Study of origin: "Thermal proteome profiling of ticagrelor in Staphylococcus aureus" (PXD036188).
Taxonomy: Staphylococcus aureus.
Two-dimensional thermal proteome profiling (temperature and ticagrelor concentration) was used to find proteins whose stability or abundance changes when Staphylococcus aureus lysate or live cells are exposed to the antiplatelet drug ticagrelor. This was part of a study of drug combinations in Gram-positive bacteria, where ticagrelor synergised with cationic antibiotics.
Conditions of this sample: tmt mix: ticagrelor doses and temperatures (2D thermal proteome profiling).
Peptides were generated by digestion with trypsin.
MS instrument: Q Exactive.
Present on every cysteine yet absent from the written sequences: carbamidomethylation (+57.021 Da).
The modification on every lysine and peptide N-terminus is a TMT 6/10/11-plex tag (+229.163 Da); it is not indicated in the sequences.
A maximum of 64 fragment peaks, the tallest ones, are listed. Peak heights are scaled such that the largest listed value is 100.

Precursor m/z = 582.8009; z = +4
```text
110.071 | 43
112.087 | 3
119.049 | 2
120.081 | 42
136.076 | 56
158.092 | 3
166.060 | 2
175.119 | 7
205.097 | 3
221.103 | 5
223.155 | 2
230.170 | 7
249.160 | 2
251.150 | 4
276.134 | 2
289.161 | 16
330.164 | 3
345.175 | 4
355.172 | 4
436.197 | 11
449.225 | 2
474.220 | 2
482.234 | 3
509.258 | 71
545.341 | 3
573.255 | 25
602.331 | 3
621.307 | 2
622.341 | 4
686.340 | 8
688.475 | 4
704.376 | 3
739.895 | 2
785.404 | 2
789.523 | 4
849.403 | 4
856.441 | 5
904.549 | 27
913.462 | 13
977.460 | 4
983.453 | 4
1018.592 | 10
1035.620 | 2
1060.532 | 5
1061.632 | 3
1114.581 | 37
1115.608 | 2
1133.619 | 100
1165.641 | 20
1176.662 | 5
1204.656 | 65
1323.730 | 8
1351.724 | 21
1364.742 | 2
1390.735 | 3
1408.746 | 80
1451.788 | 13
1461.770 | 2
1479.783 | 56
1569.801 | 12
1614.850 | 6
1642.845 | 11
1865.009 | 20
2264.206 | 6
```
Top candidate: TKTDNDAFGAYLHM[Oxidation]GGR
Confidence in the match: very strong
Error: +0.5 ppm; Matched intensity: 84%; Backbone bonds with an ion: 14 of 16; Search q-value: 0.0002; Source protein: Elongation factor Ts (tsf, P64054); Taxon: Staphylococcus aureus; Observed mass: 2327.174 Da; Residues whose order the peaks leave open: T1-K2
Assigned peaks:
Imm-H: 110.071
Imm-R-NH3: 112.087
Imm-F: 120.081
Imm-Y: 136.076
y1-NH3: 158.092
y1: 175.119
FG internal: 205.097
LH-CO internal: 223.155
cleaved tag: 230.170
LH internal: 251.150
AFG internal: 276.134
y3: 289.161
y4: 436.197
y5-CH4SO: 509.258
y5: 573.255
y6-CH4SO: 622.341
y6: 686.340
b2: 688.475
y7-CH4SO: 785.404
b3: 789.523
y7: 849.403
y8-CH4SO: 856.441
b4: 904.549
y9-CH4SO: 913.462
y9: 977.460
b5: 1018.592
y10-CH4SO: 1060.532
b6-H2O: 1115.608
b6: 1133.619
a7: 1176.662
b7: 1204.656
a8: 1323.730
b8: 1351.724
b9-H2O: 1390.735
b9: 1408.746
a10: 1451.788
b10-H2O: 1461.770
b10: 1479.783
a11: 1614.850
b11: 1642.845